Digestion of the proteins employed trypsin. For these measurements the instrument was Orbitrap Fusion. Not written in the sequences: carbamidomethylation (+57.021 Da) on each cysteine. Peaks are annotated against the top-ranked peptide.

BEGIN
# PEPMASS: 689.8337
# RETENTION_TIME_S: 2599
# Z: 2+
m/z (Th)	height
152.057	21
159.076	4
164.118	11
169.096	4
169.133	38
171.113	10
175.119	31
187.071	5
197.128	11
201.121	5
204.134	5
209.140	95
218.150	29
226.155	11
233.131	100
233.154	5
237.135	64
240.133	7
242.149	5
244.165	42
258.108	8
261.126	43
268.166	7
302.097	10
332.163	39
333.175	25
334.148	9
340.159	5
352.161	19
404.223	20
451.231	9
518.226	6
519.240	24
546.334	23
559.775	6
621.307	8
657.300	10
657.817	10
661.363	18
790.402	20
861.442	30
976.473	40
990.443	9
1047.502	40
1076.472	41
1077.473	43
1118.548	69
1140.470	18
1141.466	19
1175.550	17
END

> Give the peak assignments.
159.076	internal AD-CO
187.071	internal AD
197.128	b2-CH4SO+
233.131	a2+
258.108	internal AAD
261.126	b2+
268.166	b3-CH4SO+
332.163	b3+
518.226	b5+
546.334	y5+
559.775	y11++
661.363	y6+
790.402	y7+
861.442	y8+
976.473	y9+
1047.502	y10+
1118.548	y11+

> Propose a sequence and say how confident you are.
M(ox)IAADAEDAATRK
Estimated probability: 99%